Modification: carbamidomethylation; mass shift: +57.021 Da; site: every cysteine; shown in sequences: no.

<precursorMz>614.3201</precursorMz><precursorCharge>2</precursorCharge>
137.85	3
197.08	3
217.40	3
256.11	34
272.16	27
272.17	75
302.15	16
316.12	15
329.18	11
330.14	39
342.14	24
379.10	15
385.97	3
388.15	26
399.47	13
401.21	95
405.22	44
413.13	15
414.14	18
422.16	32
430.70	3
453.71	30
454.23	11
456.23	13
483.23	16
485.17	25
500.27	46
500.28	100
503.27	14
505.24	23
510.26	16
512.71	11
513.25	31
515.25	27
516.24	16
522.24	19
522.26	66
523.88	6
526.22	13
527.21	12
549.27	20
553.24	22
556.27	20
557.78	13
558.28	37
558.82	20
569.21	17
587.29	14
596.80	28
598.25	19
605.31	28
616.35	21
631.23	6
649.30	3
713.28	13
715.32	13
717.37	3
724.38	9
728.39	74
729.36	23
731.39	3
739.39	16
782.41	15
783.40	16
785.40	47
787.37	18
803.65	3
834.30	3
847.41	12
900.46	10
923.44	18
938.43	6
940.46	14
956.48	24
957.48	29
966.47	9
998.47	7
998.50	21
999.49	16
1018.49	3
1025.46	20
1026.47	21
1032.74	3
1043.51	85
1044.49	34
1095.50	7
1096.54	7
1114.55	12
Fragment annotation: 272.17 (y2 +PR), 401.21 (y3 +E), 500.28 (y4 +V), 728.39 (y6 +DL), 1043.51 (y10), 522.26 (y10 2+), 1114.55 (y11 +A), 557.78 (y11 2+), 272.16 (b3 +IAS), 329.18 (b4 +G), 956.48 (b10), 1026.47 (y10-NH3), 513.25 (y10-H2O 2+), 1096.54 (y11-H2O), 549.27 (y11-NH3 2+), 598.25 (b7-NH3), 605.31 (precursor-H2O 2+), 330.14 (int(ASGN)), 957.48 (b10 13C)
Putative peptide: IASGNGDLVEPR
Assignment confidence: high, 99%
Other contenders: n/a
Elemental formula: C51H86N16O19
Calculated monoisotopic mass: 1226.6255 Da
Matched intensity: 41%
Cleavages seen: 8 of 11
From protein: Phospholipid:diacylglycerol acyltransferase (LRO1, P40345)

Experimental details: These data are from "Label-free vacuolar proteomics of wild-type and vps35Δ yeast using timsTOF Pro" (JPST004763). Sample source (organism): Saccharomyces cerevisiae. The proteins had been digested by trypsin. Measurements were performed with timsTOF Pro as the instrument.